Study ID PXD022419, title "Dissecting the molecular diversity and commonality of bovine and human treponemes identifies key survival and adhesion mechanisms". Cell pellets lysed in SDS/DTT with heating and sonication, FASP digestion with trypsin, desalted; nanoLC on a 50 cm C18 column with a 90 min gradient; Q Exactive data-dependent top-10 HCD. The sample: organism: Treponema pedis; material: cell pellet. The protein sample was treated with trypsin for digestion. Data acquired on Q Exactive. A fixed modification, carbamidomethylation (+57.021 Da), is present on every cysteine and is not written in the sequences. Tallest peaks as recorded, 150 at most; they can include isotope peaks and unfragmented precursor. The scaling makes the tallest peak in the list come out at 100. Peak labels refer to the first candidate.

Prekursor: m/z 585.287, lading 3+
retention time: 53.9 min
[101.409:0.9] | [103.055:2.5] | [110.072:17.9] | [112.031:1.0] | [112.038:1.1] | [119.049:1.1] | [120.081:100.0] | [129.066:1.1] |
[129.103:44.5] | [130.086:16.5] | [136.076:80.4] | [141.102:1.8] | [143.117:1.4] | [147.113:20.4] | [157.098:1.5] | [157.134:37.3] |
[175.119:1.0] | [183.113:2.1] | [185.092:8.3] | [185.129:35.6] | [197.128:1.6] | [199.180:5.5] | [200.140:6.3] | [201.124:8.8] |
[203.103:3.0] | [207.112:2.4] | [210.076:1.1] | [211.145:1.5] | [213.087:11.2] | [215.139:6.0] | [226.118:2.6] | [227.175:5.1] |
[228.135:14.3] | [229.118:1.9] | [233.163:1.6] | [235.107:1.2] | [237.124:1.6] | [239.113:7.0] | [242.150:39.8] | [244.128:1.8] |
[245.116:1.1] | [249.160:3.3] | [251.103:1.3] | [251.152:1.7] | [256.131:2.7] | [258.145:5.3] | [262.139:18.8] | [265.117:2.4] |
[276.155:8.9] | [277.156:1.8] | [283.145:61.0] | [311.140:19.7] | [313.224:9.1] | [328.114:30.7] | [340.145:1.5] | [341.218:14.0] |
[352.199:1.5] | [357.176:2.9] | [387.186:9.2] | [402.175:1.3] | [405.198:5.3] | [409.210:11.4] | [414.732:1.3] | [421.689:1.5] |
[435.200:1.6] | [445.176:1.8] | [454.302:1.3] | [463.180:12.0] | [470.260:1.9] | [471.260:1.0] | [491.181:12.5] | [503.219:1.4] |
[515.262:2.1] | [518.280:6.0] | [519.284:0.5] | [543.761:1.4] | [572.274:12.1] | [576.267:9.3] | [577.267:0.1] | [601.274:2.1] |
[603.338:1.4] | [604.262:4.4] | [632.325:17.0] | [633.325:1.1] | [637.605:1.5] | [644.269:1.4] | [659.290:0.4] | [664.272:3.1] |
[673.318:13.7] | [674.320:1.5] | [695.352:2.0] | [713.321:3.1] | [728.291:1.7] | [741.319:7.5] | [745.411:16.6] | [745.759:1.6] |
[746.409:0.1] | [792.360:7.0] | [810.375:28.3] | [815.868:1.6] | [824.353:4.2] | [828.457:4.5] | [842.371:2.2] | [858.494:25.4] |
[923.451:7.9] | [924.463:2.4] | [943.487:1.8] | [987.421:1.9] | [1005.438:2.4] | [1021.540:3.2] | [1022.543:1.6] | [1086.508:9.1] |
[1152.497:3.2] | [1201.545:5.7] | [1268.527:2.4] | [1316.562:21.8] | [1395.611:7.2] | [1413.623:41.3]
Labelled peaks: y1 147.113; y2 262.139; y3 409.210; y4 572.274; y5 673.318; y6 810.375; y7 923.451; y8 1086.508; y8(2+) 543.761; y9 1201.545; y9(2+) 601.274; y10 1316.562; y11 1413.623; b2 185.129; b3 242.150; b4 341.218; y1-18 129.103; y1-17 130.086; y2-18 244.128; y2-17 245.116; y6-18 792.360; y11-18 1395.611; a2 157.134; a4 313.224; internal AG 129.066; internal GV 157.098; internal PD-28 185.092; internal VP 197.128; internal PD 213.087; internal AGV 228.135; internal TY-28 237.124; internal HT 239.113; internal YL-28 249.160; internal TY 265.117; internal YL 277.156; internal PDD 328.114; internal LHT 352.199; internal HTY 402.175; internal YLHT 515.262; internal PDDYL 604.262; internal PDDYLH 741.319; imm. H 110.072; imm. F 120.081; imm. Y 136.076; y5 M+1 674.320
First choice: IAGVPDDYLHTYFDK (almost certain, 99%)
Molecular formula: C82H116N18O25
Calculated mass: 1752.8359 Da
Explained intensity: 68%
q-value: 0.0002
Protein match: protein-glutamate O-methyltransferase (cheR, S6A8K1)
Measured neutral mass: 1752.839 Da
Order not shown by the fragments: I1-A2
Another precursor seems to contribute: FYLINLEEK, charge 2, m/z 584.82; its peaks: y2 276.155; b2 311.140; y3 405.198; y4 518.280; y5 632.325; y6 745.411; y7 858.494